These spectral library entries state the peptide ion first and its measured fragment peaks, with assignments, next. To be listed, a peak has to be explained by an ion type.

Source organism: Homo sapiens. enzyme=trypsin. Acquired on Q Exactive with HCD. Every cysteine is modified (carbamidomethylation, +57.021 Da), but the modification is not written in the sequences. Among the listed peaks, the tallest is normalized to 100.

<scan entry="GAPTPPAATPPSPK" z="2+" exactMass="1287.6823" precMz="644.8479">
<mzs>101.071 171.112 181.097 199.107 226.118 226.154 244.165 282.144 313.186 433.242 472.761 481.768 525.302 626.350 768.425 865.475 962.528 1063.575</mzs>
<intensities>10 11 7 14 5 6 41 5 13 14 6 100 19 5 5 26 46 5</intensities>
<label>"a2" "internal-PT-CO" "internal-PT-H2O" "internal-PT" "b3" "y2-H2O" "y2" "internal-PPS" "y3-H2O" "y9 2+" "y10-H2O 2+" "y10 2+" "y5" "y6" "y8" "y9" "y10" "y11"</label>
</scan>
Confidence in the match: high, 99%

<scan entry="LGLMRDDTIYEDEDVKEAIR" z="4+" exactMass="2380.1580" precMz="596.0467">
<mzs>102.055 136.076 143.118 171.113 175.119 265.118 288.203 293.113 358.226 359.240 480.261 488.282 537.773 593.290 602.295 616.377 683.826 699.994 715.445 756.697 801.390 830.471 874.443 884.428 902.438 947.456 959.514 1015.520 1074.539 1203.583</mzs>
<intensities>16 98 16 18 31 26 30 20 20 20 15 47 35 17 38 50 85 19 23 58 29 32 16 29 100 22 20 19 44 24</intensities>
<label>"imm. E" "imm. Y" "a2" "b2" "y1" "internal-YE-CO" "y2" "internal-YE" "y6 2+" "y3" "y8 2+" "y4" "y9 2+" "y10-H2O 2+" "y10 2+" "y5" "y11 2+" "y17 3+" "y6" "y19 3+" "b7" "y7" "a8" "b8-H2O" "b8" "b16 2+" "y8" "b9" "y9" "y10"</label>
</scan>
Confidence in the match: high, 99%

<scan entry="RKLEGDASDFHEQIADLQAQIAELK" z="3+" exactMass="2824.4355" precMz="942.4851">
<mzs>110.071 129.102 147.112 260.197 285.134 371.228 389.238 460.276 573.359 628.803 693.324 699.377 701.420 757.353 772.454 813.894 849.413 900.512 906.927 927.489 936.812 963.468 972.472 1013.598 1027.498 1063.016 1119.540 1127.046 1128.629 1199.660 1256.598 1283.628 1312.745 1440.801 1569.846</mzs>
<intensities>29 15 15 24 10 9 9 27 15 44 67 25 9 100 18 41 24 16 54 13 18 25 75 21 28 24 37 31 24 54 10 10 22 14 14</intensities>
<label>"imm. H" "y1-H2O" "y1" "y2" "internal-FH" "y3-H2O" "y3" "y4" "y5" "b11 2+" "b12 2+" "b6" "y6" "b13 2+" "y7" "b14 2+" "b15 2+" "y8" "b16 2+" "y16 2+" "precursor-NH3 3+" "b17 2+" "b9" "y9" "b18 2+" "b19 2+" "b10" "b20 2+" "y10" "y11" "b11" "b23 2+" "y12" "y13" "y14"</label>
</scan>
Confidence in the match: high, 99%

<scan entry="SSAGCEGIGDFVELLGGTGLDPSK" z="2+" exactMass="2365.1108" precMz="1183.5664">
<mzs>147.113 218.059 228.097 234.144 303.129 313.187 331.197 347.101 446.223 463.159 592.200 616.329 631.212 649.224 717.376 734.310 744.295 762.306 774.397 831.418 934.353 944.501 1057.585 1186.627 1285.697 1432.765 1547.791 1604.813 1717.893 1718.894 1774.925</mzs>
<intensities>10 9 7 10 7 9 77 13 17 6 7 21 12 11 13 16 12 14 33 100 7 42 33 45 26 23 13 72 6 10 20</intensities>
<label>"y1" "internal-GC" "b3-H2O" "y2" "b4" "y3-H2O" "y3" "internal-GCE" "y4" "b5" "b6" "y6" "b7-H2O" "b7" "y7" "a8" "b8-H2O" "b8" "y8" "y9" "b10" "y10" "y11" "y12" "y13" "y14" "y15" "y16" "y17" "y17 13C" "y18"</label>
</scan>
Confidence in the match: high, 99%

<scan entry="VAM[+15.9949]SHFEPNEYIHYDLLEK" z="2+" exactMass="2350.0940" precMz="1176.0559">
<mzs>110.071 276.155 389.239 478.241 502.323 514.243 542.238 617.347 625.309 661.310 689.307 754.350 780.411 790.355 818.348 917.478 925.394 973.962 981.936 1017.486 1038.478 1103.001 1144.052 1158.491 1167.042 1193.615 1321.552 1370.638 1434.629 1533.757 1644.781 1662.796 1809.865</mzs>
<intensities>16 11 13 14 22 27 26 24 17 12 31 55 25 11 61 39 53 15 28 13 16 17 100 12 18 12 11 20 26 96 12 29 30</intensities>
<label>"imm. H" "y2" "y3" "b5-CH4SO" "y4" "a5" "b5" "y5" "b6-CH4SO" "a6" "b6" "b7-CH4SO" "y6" "a7" "b7" "y7" "b15 2+" "y15 2+" "b16 2+" "y16 2+" "b17 2+" "b18 2+" "precursor-CH4SO 2+" "b10" "precursor-H2O 2+" "y9" "b11" "b12-CH4SO" "b12" "y12" "y13-H2O" "y13" "y14"</label>
</scan>
Confidence in the match: high, 99%